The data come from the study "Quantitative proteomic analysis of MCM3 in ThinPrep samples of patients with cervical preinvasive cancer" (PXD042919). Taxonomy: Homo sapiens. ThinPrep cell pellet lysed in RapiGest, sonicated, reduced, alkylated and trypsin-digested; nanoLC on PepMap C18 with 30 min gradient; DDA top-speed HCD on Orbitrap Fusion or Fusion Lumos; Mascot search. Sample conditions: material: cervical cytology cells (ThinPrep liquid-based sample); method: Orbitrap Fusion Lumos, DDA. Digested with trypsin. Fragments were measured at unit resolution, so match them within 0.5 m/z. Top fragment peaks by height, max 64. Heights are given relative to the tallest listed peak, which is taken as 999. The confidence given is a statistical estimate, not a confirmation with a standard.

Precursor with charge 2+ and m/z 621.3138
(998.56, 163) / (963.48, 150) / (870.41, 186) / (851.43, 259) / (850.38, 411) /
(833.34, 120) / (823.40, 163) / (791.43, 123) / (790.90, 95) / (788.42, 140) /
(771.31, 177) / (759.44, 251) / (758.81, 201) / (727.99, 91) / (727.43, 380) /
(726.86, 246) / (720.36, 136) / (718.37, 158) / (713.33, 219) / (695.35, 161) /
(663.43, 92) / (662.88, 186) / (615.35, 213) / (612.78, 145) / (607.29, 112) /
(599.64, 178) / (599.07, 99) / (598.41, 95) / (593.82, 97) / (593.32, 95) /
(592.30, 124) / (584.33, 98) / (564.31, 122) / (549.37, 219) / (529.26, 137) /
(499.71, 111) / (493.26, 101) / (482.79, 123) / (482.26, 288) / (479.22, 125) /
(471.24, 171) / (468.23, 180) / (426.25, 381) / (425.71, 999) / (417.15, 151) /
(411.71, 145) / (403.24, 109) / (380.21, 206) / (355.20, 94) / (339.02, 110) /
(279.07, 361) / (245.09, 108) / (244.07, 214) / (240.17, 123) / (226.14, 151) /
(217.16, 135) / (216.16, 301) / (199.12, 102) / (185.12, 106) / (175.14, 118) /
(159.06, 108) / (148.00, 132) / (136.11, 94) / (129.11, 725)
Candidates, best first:
#1 NEKVIEHIME | confident
Theoretical neutral mass: 1240.6122 Da | Mass error: +0.7 ppm | Explained intensity: 40% | Protein match: Protein S100-A9 (S100A9, P06702) | Species: Homo sapiens | Termini: one end was not made by the enzyme | Order taken from the database: none
Annotated peaks: 425.71 b7^2, 850.38 b7, 279.07 y2, 216.16 a2, 851.43 b7 isotope, 713.33 b6, 244.07 b2, 870.41 y7, 771.31 y6, 471.24 b4, 998.56 y8, 695.35 b6-18, 226.14 b2-18, 963.48 b8, 529.26 y4, 148.00 y1, 564.31 y9^2, 833.34 b7-17, 499.71 y8^2, 584.33 b5, 355.20 b3-17